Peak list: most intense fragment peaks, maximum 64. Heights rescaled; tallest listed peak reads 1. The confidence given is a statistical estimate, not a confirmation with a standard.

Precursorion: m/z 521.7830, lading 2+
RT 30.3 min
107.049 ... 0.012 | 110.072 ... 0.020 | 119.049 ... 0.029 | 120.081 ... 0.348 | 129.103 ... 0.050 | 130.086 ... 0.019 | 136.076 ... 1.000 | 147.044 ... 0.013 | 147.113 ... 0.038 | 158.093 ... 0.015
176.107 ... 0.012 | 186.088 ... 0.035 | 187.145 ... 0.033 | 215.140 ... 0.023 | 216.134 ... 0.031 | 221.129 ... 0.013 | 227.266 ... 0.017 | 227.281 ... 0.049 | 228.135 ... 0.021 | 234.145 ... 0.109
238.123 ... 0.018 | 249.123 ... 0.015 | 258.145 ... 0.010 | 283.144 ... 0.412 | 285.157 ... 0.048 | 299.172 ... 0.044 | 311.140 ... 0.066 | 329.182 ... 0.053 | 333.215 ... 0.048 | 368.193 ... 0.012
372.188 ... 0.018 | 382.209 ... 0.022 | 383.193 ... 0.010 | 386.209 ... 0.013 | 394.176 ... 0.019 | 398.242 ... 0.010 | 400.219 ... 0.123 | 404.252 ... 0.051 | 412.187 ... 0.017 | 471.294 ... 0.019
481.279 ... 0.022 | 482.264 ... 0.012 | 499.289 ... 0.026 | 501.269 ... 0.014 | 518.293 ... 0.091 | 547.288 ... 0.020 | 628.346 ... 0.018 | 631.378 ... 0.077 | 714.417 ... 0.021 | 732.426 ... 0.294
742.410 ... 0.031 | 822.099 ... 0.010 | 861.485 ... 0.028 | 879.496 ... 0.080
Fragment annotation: imm Y 136.076, a2 283.144, imm F 120.081, y7 732.426, TLNA internal 400.219, y2 234.145, y5 518.293, y8 879.496, y6 631.378, b2 311.140, TLN internal 329.182, y4 404.252, y1-18 129.103, y3 333.215, NAV internal 285.157, LNA internal 299.172, y1 147.113, NA internal 186.088, TL-28 internal 187.145, y2-18 216.134, y8-18 861.485, TL internal 215.140, y7-18 714.417, LN internal 228.135, b3-18 394.176, y1-17 130.086, NAVS internal 372.188, b3 412.187, FT internal 249.123, NA-28 internal 158.093, y5-17 501.269, FT-28 internal 221.129, LNAV internal 398.242, AVS internal 258.145
Interpretation: YFTLNAVSK, 0.99
Mass error: +1.9 ppm | Intensity explained: 89% | Bond coverage: 8 of 8 | Order not shown by the fragments: none

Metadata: The digest was prepared with trypsin. Fragmentation used: HCD.